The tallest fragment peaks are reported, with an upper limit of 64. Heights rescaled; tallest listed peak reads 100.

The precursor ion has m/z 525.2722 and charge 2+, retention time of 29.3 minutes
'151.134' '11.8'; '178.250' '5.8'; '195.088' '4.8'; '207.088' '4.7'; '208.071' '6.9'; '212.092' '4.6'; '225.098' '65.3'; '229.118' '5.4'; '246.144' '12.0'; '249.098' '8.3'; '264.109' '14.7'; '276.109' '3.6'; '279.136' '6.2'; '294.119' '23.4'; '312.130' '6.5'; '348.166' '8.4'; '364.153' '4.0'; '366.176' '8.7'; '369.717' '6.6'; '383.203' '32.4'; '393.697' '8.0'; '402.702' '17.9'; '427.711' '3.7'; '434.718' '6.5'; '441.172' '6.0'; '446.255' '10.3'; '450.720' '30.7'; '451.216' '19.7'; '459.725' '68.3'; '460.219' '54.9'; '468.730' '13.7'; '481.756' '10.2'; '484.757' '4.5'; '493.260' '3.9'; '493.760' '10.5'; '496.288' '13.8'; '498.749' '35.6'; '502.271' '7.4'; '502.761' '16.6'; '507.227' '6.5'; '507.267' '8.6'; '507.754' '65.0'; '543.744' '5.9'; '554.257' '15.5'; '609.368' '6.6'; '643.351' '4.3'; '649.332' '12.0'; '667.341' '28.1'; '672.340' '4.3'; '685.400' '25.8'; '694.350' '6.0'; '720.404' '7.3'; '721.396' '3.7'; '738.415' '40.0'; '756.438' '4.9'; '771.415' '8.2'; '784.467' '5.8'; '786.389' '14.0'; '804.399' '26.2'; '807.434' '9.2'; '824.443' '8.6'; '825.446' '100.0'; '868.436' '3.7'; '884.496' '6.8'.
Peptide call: SHSELIHNL, 99%
PTMs: none
Error: -0.3 ppm
Share of listed intensity explained: 58%
Bonds covered: 8 of 8
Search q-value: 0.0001
Species: Homo sapiens
Precursor neutral mass: 1048.530 Da
Peak annotations:
y(2)	246.144
y(3)	383.203
y(4)	496.288
y(5)	609.368
y(6)	738.415
y(7)	825.446
y(8)^2	481.756
b(2)	225.098
b(3)	312.130
b(4)	441.172
b(5)	554.257
b(6)	667.341
b(7)	804.399
b(7)^2	402.702
b(8)^2	459.725
y(2)-17	229.118
y(3)-17	366.176
y(6)-18	720.404
y(7)-18	807.434
b(2)-18	207.088
b(3)-18	294.119
b(6)-18	649.332
b(7)-18	786.389
b(7)-18^2	393.697
b(8)-18^2	450.720
b(8)-17^2	451.216

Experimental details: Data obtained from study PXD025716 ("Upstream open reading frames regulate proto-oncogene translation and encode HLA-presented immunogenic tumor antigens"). Material from Homo sapiens was analysed. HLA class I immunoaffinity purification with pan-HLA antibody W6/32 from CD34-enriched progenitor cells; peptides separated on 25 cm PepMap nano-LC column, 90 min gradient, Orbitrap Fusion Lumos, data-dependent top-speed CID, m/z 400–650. Experimental condition: material: CD34-enriched hematopoietic progenitor cells from mobilized blood; clinical group: benign (no hematological malignancy); extract: HLA class I peptides (W6/32 immunoaffinity); method: nano-LC-MS/MS, Orbitrap Fusion Lumos, CID, positive. Digestion protocol: none (no protease). Fragment ions were generated by CID.